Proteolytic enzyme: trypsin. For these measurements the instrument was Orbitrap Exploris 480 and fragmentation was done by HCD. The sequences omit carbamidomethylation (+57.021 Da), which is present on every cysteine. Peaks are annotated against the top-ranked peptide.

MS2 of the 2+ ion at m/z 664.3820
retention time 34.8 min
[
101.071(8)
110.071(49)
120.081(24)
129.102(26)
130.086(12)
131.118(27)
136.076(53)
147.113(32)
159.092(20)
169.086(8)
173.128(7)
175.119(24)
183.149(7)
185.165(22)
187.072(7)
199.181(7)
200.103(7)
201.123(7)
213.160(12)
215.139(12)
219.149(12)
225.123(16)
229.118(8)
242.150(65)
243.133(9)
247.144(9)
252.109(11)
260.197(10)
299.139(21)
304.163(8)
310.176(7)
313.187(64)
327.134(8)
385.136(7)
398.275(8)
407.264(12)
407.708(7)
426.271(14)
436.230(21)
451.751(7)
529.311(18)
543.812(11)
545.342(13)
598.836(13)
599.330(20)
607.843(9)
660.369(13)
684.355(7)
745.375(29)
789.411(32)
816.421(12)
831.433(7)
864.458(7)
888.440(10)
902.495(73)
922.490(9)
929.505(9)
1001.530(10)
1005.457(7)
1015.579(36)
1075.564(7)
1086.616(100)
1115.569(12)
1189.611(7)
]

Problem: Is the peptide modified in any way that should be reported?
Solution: No modification to report.

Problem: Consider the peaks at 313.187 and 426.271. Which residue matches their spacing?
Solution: Peak-to-peak difference 113.084; matches leucine or isoleucine (L/I), residue mass 113.084.

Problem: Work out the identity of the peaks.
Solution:
101.071 imm. Q
175.119 y1
200.103 int(QA)
201.123 int(DI-CO)
215.139 int(IE-CO)
225.123 b2-NH3
229.118 int(DI)
242.150 b2
243.133 int(IE)
304.163 y2
313.187 b3
398.275 a4
426.271 b4
451.751 y7(2+)
543.812 y9(2+)
545.342 y4
598.836 y10-H2O(2+)
599.330 y10-NH3(2+)
607.843 y10(2+)
660.369 y5
789.411 y6
902.495 y7
1015.579 y8
1086.616 y9

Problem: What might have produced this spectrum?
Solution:
- IQAIIEDIKER | 99%

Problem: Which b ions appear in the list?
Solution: b2, b3 and b4.

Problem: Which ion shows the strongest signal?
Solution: The peak at m/z 1086.616 is assigned to y9, which represents the last 9 residues (AIIEDIKER), charge 1+.